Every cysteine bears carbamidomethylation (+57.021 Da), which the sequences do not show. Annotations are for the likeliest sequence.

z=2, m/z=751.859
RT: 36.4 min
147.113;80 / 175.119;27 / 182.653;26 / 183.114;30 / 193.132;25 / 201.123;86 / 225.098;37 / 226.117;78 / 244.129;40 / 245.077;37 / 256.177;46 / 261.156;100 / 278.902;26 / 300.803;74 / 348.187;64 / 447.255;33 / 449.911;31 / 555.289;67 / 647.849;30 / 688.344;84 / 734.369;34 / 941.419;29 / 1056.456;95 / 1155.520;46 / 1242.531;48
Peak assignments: 147.11 -> y1+, 244.13 -> y2-NH3+, 256.18 -> b2+, 261.16 -> y2+, 348.19 -> y3+, 447.26 -> y4+, 555.29 -> b5+, 941.42 -> b9+, 1056.46 -> b10+, 1155.52 -> b11+
Candidate: RVPSDVGDDDVSNK
Assignment confidence: confident
PTMs: none; Elemental formula: C60H99N19O26; Monoisotopic mass: 1501.7009 Da; Share of listed intensity explained: 47%; Cleavages seen: 7 of 13

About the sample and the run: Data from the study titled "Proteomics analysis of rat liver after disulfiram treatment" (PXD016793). Origin (species): Rattus norvegicus. Experimental condition: strain: Sprague-Dawley; material: liver; treatment: disulfiram; dose: 100 mg/kg body weight; medium: standard diet; time: 12 weeks. The protease here was trypsin. Mass spectrometer Q Exactive, fragmentation HCD.